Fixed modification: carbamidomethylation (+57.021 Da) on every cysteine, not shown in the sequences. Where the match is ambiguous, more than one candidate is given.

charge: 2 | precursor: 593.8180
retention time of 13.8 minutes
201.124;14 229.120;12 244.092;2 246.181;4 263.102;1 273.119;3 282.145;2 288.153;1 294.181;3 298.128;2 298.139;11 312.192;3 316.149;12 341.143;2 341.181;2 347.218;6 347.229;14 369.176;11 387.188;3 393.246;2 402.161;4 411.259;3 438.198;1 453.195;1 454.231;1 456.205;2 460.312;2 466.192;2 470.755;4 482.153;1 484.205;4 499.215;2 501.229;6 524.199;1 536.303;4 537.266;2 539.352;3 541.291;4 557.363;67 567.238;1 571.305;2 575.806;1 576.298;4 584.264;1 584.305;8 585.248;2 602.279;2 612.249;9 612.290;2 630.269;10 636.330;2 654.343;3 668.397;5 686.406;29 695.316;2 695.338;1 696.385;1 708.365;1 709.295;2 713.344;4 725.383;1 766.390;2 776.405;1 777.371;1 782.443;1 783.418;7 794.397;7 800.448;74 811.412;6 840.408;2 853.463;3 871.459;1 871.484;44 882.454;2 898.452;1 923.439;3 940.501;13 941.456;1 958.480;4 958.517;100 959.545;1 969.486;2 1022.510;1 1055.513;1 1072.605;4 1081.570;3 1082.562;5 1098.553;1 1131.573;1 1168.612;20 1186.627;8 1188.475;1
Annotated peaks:
* 246.181 = y2
* 347.229 = y3
* 460.312 = y4
* 557.363 = y5
* 686.406 = y6
* 800.448 = y7
* 871.484 = y8
* 958.517 = y9
* 536.303 = y10++
* 229.120 = b2
* 316.149 = b3
* 387.188 = b4
* 501.229 = b5
* 630.269 = b6
* 840.408 = b8
* 941.456 = b9
* 539.352 = y5-H2O
* 668.397 = y6-H2O
* 782.443 = y7-H2O
* 783.418 = y7-NH3
* 940.501 = y9-H2O
* 470.755 = y9-H2O++
* 298.139 = b3-H2O
* 369.176 = b4-H2O
* 484.205 = b5-NH3
* 923.439 = b9-H2O
* 1022.510 = b10-H2O
* 201.124 = a2
* 288.153 = a3
* 602.279 = a6
* 1186.627 = prec
* 244.092 = NE internal
* 273.119 = SAN internal
* 294.181 = PIT-H2O internal
* 312.192 = PIT internal
* 341.143 = NEP internal
* 402.161 = SANE internal
* 411.259 = PITV internal
* 454.231 = NEPI internal
Top hit: DLSANEPITVK, confident
Matched intensity: 77%
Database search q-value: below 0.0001
Protein: TPR repeat-containing protein (Amuc_1776, B2UMN8)
Protein's organism: Akkermansia muciniphila
Neutral mass: 1185.621 Da
Order not fixed by the main ion series: V10-K11

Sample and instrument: Biological source: Akkermansia muciniphila ATCC BAA-835. Recorded for this sample: strain: ATCC BAA-835; treatment: monoculture; medium: BHI base medium; material: cell pellet; time: 24 h. Proteolysis: trypsin. For these measurements the instrument was timsTOF Pro.